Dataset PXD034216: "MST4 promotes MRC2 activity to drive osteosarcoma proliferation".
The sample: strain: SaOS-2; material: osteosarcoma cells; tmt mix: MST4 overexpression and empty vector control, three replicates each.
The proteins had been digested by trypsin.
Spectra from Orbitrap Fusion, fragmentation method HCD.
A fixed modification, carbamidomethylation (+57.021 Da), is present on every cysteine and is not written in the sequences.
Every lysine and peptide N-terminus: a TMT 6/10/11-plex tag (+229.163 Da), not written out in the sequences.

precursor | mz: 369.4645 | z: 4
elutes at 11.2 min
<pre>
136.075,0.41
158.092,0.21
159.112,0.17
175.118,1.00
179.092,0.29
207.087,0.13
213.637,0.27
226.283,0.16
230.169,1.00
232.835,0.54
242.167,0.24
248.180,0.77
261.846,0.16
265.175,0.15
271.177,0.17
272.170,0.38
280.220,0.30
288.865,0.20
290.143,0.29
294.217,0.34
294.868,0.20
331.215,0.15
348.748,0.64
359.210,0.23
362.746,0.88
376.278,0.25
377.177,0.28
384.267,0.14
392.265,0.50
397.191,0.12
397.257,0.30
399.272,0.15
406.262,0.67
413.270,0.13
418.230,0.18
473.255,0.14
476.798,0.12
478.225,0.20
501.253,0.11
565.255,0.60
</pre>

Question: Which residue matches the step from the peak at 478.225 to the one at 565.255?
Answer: The two peaks differ by 87.030; this matches serine (S), residue mass 87.032.

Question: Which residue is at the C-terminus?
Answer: Arginine (R).

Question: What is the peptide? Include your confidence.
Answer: KHSVSTSDR - 99%

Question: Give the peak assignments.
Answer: 175.118 (y1 +R), 290.143 (y2 +D), 377.177 (y3 +S), 478.225 (y4 +T), 565.255 (y5 +S), 294.217 (b1++ +K), 362.746 (b2++ +H), 242.167 (b2+++), 406.262 (b3++ +S), 271.177 (b3+++), 158.092 (y1-NH3), 397.257 (b3-H2O++), 230.169 (cleaved tag)

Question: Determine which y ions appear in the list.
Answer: y1, y2, y3, y4 and y5.

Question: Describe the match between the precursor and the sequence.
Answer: That is an error of -1.1 ppm, since the calculated m/z is 369.4649.

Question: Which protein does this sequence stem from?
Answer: ATP-dependent DNA helicase DDX31 (DDX31, Q9H8H2), residues 183 to 191.

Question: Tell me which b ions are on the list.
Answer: b1, b2 and b3.